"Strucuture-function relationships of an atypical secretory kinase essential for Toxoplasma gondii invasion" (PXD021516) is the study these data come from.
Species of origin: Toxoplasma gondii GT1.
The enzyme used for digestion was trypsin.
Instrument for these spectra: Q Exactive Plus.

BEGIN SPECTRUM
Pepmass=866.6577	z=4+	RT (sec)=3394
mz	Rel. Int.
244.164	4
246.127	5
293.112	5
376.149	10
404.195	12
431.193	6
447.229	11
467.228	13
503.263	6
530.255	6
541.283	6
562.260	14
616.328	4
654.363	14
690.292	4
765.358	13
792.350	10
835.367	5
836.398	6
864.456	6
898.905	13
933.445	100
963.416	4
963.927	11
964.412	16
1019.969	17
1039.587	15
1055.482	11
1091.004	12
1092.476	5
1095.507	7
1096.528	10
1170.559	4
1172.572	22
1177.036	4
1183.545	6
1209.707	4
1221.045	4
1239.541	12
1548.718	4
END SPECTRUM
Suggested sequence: TVHTGPSIAC(+57.02)STAAALEWNEKFQEC(+57.02)IDQSGR
Conf.: 0.90
Precursor error: +2.4 ppm
Share of listed intensity explained: 30%
Bonds covered: 13 of 30
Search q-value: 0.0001
Observed mass: 3462.602 Da
Residues whose order the peaks leave open: T1-A9, C10-S11, T12-A13, W18-K21, C25-I26, Q28-R31
Assignments: y16++ = 1019.97; y8 = 964.41; y5 = 562.26; y14++ = 898.91; y10 = 1239.54; y18++ = 1091.00; y4 = 447.23; y17++ = 1055.48; b9 = 864.46; y9 = 1092.48; y7 = 835.37; y20++ = 1177.04; y15++ = 963.42
Probably co-isolated: C(+57.02)LGPILGTSC(+57.02)LYETVPAFDVC(+57.02)PK, 3+, precursor 866.42. Ions: y2 = 244.16; y3 = 404.20; y4 = 503.26; b5 = 541.28; b6 = 654.36; y6 = 765.36; y7 = 836.40; y8 = 933.45; b11 = 1172.57